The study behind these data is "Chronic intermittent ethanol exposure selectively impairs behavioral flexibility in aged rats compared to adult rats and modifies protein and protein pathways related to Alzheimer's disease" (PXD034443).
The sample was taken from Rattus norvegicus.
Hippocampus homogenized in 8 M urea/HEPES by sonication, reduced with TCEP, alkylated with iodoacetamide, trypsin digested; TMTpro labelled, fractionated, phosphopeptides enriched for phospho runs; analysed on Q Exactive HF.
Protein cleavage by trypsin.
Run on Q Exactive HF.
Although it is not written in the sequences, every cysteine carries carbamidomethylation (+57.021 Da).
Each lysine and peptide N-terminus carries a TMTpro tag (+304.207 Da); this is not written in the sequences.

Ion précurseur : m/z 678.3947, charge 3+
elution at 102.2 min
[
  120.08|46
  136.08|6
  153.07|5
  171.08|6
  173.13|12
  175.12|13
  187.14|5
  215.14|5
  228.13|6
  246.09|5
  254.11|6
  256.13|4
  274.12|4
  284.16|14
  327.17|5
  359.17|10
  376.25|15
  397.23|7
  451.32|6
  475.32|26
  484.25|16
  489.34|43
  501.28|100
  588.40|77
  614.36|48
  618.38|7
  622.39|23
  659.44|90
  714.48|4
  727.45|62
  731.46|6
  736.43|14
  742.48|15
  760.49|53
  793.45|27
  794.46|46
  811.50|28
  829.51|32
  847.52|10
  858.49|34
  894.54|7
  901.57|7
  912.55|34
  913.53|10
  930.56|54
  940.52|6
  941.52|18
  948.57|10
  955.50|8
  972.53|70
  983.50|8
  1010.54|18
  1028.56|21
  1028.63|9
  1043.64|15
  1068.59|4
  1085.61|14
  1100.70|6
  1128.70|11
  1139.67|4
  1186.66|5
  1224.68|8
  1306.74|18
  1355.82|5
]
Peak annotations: 175.12 [y1] | 187.14 [int. TL-CO] | 215.14 [int. TL] | 228.13 [int. LN] | 246.09 [int. NM] | 256.13 [int. PSA] | 327.17 [int. PSAA] | 359.17 [int. LNM] | 376.25 [b1] | 484.25 [y5-NH3] | 489.34 [b2] | 501.28 [y5] | 588.40 [b3] | 614.36 [y6] | 659.44 [b4] | 727.45 [y7] | 742.48 [b5-H2O] | 760.49 [b5] | 829.51 [b6-H2O] | 847.52 [b6] | 858.49 [y8] | 930.56 [b7-H2O] | 948.57 [b7] | 955.50 [y9-NH3] | 972.53 [y9] | 1043.64 [b8-H2O] | 1068.59 [y10-NH3] | 1085.61 [y10] | 1186.66 [y11] | 1306.74 [b10]
Proposed peptide: AIVATSTLNMLIPSAAR 0.99
Elemental formula: C83[13C]7H158N22[15N]2O26S; Precursor error: -2.6 ppm; Explained intensity: 65%; Protein match: Vesicular glutamate transporter 1 (Slc17a7, Q62634); Precursor neutral mass: 2032.162 Da; Residues the ladder does not order: P13-A16